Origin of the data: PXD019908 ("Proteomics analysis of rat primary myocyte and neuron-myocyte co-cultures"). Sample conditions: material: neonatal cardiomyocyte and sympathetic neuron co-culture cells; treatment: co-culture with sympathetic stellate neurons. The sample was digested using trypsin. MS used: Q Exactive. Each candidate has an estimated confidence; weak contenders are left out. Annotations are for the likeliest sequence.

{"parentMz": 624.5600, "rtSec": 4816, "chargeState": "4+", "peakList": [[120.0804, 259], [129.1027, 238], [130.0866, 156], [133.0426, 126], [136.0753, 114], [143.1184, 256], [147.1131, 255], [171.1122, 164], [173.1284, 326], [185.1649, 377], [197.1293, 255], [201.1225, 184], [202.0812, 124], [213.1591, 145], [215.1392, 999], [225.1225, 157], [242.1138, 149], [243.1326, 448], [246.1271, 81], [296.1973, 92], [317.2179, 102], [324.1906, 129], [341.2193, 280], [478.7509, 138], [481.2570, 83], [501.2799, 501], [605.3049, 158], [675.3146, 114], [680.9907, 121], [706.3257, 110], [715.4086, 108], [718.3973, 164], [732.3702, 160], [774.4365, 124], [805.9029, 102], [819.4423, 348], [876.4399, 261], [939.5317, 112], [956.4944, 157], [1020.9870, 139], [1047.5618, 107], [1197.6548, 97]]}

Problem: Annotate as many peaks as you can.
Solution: 147.11 y1 +K; 317.22 y3 +GL; 605.30 y5 +C[Carbamidomethyl]Q; 718.40 y6 +L; 819.44 y7 +T; 956.49 y8 +H; 478.75 y8^2+; 1197.65 y11 +AGI; 732.37 y13^2+ +HE; 805.90 y14^2+ +F; 1020.99 y18^2+; 680.99 y18^3+; 243.13 b2 +EL; 129.10 y1-H2O; 130.09 y1-NH3; 225.12 b2-H2O; 324.19 b3-H2O; 215.14 a2; 143.12 int(GI-CO); 171.11 int(GI); 173.13 int(LS-CO); 185.16 int(LV-CO); 201.12 int(LS); 202.08 int(SN); 213.16 int(LV); 120.08 F immonium; 133.04 C(cam) immonium

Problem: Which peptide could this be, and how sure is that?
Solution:
1. ELVLSNNDFHEAGIHTLC[Carbamidomethyl]QGLK	highly likely

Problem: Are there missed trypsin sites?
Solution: No.